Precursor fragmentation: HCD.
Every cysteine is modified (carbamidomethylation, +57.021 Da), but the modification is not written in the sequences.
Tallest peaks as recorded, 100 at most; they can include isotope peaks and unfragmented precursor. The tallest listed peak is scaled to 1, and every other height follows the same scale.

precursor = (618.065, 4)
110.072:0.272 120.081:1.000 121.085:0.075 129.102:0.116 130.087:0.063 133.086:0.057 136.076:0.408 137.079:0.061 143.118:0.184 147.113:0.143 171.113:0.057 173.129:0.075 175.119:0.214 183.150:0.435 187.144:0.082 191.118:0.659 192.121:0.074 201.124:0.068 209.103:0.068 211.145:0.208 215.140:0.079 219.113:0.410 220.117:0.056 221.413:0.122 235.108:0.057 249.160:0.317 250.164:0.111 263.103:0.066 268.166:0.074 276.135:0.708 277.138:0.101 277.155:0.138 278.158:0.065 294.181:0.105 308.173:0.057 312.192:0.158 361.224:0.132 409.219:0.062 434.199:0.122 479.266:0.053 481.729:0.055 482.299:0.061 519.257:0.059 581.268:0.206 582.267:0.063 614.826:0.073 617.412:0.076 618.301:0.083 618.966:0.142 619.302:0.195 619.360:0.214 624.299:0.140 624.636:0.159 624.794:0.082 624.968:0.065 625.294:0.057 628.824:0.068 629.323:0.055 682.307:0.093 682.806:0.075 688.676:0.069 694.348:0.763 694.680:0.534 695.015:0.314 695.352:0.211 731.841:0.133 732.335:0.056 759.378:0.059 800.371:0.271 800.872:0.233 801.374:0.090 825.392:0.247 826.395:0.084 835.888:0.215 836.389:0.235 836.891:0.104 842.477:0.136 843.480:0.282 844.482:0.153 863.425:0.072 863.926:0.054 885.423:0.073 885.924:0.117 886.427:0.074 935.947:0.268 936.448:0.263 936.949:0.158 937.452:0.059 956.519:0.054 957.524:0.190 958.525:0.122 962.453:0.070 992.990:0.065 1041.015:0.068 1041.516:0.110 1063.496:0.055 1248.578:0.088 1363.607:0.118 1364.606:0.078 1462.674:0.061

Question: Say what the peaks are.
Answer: 175.119 (y1), 434.199 (y4), 581.268 (y5), 694.348 (y6), 825.392 (y7), 962.453 (y8), 481.729 (y8++), 1063.496 (y9), 1248.578 (y11), 1363.607 (y12), 682.307 (y12++), 1462.674 (y13), 731.841 (y13++), 800.371 (y14++), 835.888 (y15++), 885.423 (y16++), 935.947 (y17++), 624.299 (y17+++), 1041.015 (y19++), 219.113 (b2), 276.135 (b3), 191.118 (a2), 143.118 (internal GL-CO), 171.113 (internal GL), 173.129 (internal TV-CO), 183.150 (internal LP-CO), 187.144 (internal IT-CO), 201.124 (internal TV), 209.103 (internal AH), 211.145 (internal LP), 215.140 (internal IT), 268.166 (internal GLP), 294.181 (internal PIT-H2O), 308.173 (internal VAH), 312.192 (internal PIT), 409.219 (internal TVAH), 482.299 (internal PITVA), 619.360 (internal PITVAH), 110.072 (Imm-H), 120.081 (Imm-F), 121.085 (Imm-F iso1), 192.121 (a2 iso1), 220.117 (b2 iso1), 277.138 (b3 iso1), 582.267 (y5 iso1), 624.636 (y17+++ iso1), 624.968 (y17+++ iso2), 682.806 (y12++ iso1), 695.352 (y6 iso1), 800.872 (y14++ iso1), 801.374 (y14++ iso2), 826.395 (y7 iso1), 836.389 (y15++ iso1), 836.891 (y15++ iso2), 885.924 (y16++ iso1), 886.427 (y16++ iso2), 936.448 (y17++ iso1), 936.949 (y17++ iso2), 937.452 (y17++ iso3), 1041.516 (y19++ iso1), 1364.606 (y12 iso1)

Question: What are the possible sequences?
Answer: {"AFGLPITVAHVDGQTHMLFGSDR": "near certain"}

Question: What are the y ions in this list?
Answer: y1, y4, y5, y6, y7, y8, y9, y11, y12, y13, y14, y15, y16, y17 and y19.